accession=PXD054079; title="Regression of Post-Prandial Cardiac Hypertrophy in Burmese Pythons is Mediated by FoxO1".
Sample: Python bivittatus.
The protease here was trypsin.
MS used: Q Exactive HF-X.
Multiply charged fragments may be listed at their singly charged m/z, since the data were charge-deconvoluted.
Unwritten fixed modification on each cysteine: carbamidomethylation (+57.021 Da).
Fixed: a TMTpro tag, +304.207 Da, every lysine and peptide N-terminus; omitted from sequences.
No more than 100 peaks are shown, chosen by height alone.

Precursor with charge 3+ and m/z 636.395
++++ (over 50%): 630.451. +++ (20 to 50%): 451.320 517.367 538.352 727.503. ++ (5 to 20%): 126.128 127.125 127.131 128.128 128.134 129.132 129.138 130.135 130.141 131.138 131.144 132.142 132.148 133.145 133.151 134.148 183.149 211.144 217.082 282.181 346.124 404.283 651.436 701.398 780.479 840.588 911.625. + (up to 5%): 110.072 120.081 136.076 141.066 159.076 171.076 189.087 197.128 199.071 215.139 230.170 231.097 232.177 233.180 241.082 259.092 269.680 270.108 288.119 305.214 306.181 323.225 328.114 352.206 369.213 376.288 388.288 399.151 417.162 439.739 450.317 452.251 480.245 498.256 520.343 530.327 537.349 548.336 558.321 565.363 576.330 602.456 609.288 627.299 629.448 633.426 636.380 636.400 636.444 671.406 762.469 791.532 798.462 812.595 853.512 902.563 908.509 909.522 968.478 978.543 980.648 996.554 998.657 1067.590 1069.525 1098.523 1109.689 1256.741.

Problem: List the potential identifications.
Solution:
1) VLIPLASEELSK - 0.99

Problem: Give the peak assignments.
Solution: 126.13 -> tag reporter | 127.13 -> tag reporter | 127.13 -> tag reporter | 128.13 -> tag reporter | 128.13 -> tag reporter | 129.13 -> tag reporter | 129.14 -> tag reporter | 130.14 -> tag reporter | 130.14 -> tag reporter | 131.14 -> tag reporter | 131.14 -> tag reporter | 132.14 -> tag reporter | 132.15 -> tag reporter | 133.15 -> tag reporter | 133.15 -> tag reporter | 134.15 -> tag reporter | 141.07 -> internal AS-H2O | 159.08 -> internal AS | 183.15 -> internal IP-CO | 189.09 -> internal SE-CO | 199.07 -> internal SE-H2O | 211.14 -> internal IP | 217.08 -> internal SE | 231.10 -> internal EE-CO | 241.08 -> internal EE-H2O | 259.09 -> internal EE | 269.68 -> y2^2 | 270.11 -> internal ASE-H2O | 282.18 -> internal PLA | 288.12 -> internal ASE | 305.21 -> tag ion | 328.11 -> internal SEE-H2O | 346.12 -> internal SEE | 369.21 -> internal PLAS | 376.29 -> a1 | 404.28 -> b1 | 417.16 -> internal ASEE | 451.32 -> y1 | 498.26 -> internal PLASE | 517.37 -> b2 | 520.34 -> y2-H2O | 538.35 -> y2 | 602.46 -> a3 | 627.30 -> internal PLASEE | 630.45 -> b3 | 633.43 -> y3-H2O | 636.40 -> prec^3 | 651.44 -> y3 | 727.50 -> b4 | 762.47 -> y4-H2O | 780.48 -> y4 | 812.60 -> a5 | 840.59 -> b5 | 909.52 -> y5 | 911.63 -> b6 | 978.54 -> y6-H2O | 980.65 -> b7-H2O | 996.55 -> y6 | 998.66 -> b7 | 1067.59 -> y7 | 1109.69 -> b8-H2O | 1256.74 -> b9